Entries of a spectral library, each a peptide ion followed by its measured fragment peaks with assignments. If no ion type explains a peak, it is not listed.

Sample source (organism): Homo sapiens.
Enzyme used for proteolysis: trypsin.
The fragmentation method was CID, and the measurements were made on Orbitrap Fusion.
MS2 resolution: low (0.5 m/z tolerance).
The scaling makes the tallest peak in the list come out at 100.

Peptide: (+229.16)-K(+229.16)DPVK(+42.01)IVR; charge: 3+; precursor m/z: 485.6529
<351.75, 100> [b2(2+)]
<534.84, 4> [b5(2+)]
<591.82, 11> [b6(2+)]
<641.03, 5> [b7(2+)]
<753.53, 33> [y6]
<754.62, 6> [y6 13C]
Reliability: high

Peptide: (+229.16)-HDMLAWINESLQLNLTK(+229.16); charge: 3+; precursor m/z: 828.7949
<376.28, 26> [y1]
<477.28, 34> [y2]
<478.28, 9> [y2 13C]
<590.39, 16> [y3]
<670.55, 29> [b9(2+)]
<704.79, 72> [b10-H2O(2+)]
<714.06, 16> [b10(2+)]
<751.44, 8> [y11(2+)]
<797.34, 17> [b5]
<798.50, 10> [b5 13C]
<834.67, 21> [b12(2+)]
<891.29, 75> [b13(2+)]
<945.56, 16> [y6]
<948.31, 50> [b14(2+)]
<983.60, 14> [b6]
<1004.97, 100> [b15(2+)]
<1055.44, 49> [b16(2+)]
<1096.57, 10> [b7]
Reliability: high

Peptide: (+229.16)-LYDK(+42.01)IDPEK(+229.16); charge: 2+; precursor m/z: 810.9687
<343.41, 3> [b1]
<376.27, 11> [y1]
<506.29, 3> [b2]
<602.36, 100> [y3]
<621.28, 27> [b3]
<717.36, 8> [y4]
<791.26, 10> [b4]
<801.90, 6> [p-H2O(2+)]
<904.50, 9> [b5]
<1000.74, 19> [y6]
<1019.62, 94> [b6]
<1020.73, 7> [b6 13C]
<1245.71, 3> [b8]
<1278.80, 5> [y8]
Reliability: high

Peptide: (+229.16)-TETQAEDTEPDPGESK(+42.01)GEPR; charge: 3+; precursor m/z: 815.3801
<272.20, 8> [y2]
<458.18, 5> [y4]
<500.01, 24> [y9(2+)]
<544.37, 16> [b3-NH3 or b8-H2O(2+)]
<553.47, 12> [b8(2+)]
<597.00, 2> [y11-H2O(2+)]
<606.04, 100> [y11(2+)]
<608.97, 41> [b9-H2O(2+)]
<628.30, 2> [y5]
<670.57, 5> [y12(2+)]
<689.32, 6> [b4]
<715.24, 10> [y6 or b11-H2O(2+)]
<760.56, 9> [b5]
<865.72, 4> [b14(2+)]
<889.43, 9> [b6]
<998.55, 7> [y9]
<999.60, 2> [y9 13C]
<1004.55, 5> [b7]
<1078.26, 3> [b18-H2O(2+)]
<1105.56, 4> [b8]
<1210.69, 29> [y11]
<1211.76, 16> [y11 13C]
<1234.71, 34> [b9]
<1235.78, 18> [b9 13C]
<1446.81, 5> [b11]
<1447.75, 3> [b11 13C]
Reliability: high

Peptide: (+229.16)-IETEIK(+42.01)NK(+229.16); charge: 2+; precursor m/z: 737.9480
<343.19, 21> [b1]
<376.28, 20> [y1]
<472.22, 25> [b2]
<490.25, 27> [y2]
<567.06, 17> [y7(2+)]
<660.46, 55> [y3]
<702.43, 42> [b4]
<703.50, 15> [b4 13C]
<729.07, 100> [p-H2O(2+)]
<773.45, 28> [y4]
<815.55, 21> [b5]
<902.54, 20> [y5]
<985.58, 32> [b6]
<1003.62, 32> [y6]
<1132.70, 33> [y7]
Reliability: high

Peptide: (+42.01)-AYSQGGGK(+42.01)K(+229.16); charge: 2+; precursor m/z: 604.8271
<277.04, 8> [b2]
<346.15, 6> [b3-H2O]
<364.11, 15> [b3]
<376.22, 100> [y1]
<377.30, 5> [y1 13C]
<423.31, 16> [y6(2+)]
<466.79, 58> [y7(2+)]
<492.17, 13> [b4]
<493.16, 5> [b4 13C]
<546.27, 18> [y2]
<548.39, 58> [y8(2+)]
<595.92, 75> [p-H2O(2+)]
<660.38, 21> [y4]
<663.25, 12> [b7]
<717.37, 64> [y5]
<718.29, 6> [y5 13C]
<833.37, 51> [b8]
<834.55, 6> [b8 13C]
<845.58, 8> [y6]
Reliability: high